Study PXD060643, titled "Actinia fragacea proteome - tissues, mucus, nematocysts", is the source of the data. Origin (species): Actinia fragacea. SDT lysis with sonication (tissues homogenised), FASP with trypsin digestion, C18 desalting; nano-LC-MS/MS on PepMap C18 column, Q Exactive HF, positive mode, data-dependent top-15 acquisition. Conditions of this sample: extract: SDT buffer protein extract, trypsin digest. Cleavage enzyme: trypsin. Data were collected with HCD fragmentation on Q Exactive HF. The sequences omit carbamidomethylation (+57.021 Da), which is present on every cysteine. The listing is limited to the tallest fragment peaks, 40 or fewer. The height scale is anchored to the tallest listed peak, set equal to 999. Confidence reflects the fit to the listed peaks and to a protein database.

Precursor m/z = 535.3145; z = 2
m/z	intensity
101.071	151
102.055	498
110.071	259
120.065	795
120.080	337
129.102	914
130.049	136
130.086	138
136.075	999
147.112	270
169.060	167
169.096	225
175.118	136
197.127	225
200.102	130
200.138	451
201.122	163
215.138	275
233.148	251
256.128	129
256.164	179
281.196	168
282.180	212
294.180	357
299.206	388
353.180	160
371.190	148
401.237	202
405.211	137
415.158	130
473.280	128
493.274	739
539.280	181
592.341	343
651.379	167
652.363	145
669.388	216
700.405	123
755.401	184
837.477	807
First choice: AKVPVSSPALT, probability 99%
Modifications: none
Chemical formula: C48H84N12O15
Calculated mass: 1068.6179 Da
Mass error: -3.2 ppm
Cleavages seen: 5 of 10
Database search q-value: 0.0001
Source protein: 3-ketoacyl-CoA thiolase, mitochondrial-like (LOC116307168, A0A6P8J7X2)
Cleavage: one end was not made by the enzyme
Order not shown by the fragments: A1-K2, P4-S7, P8-A9
Matched peaks:
102.055 y1-H2O
120.065 y1
200.138 b2
215.138 y2-H2O
233.148 y2
256.128 SPA internal
281.196 b3-H2O
282.180 b3-NH3
299.206 b3
371.190 PVSS internal
401.237 y4
539.280 PVSSPA internal
651.379 b7-H2O
652.363 b7-NH3
669.388 b7
837.477 b9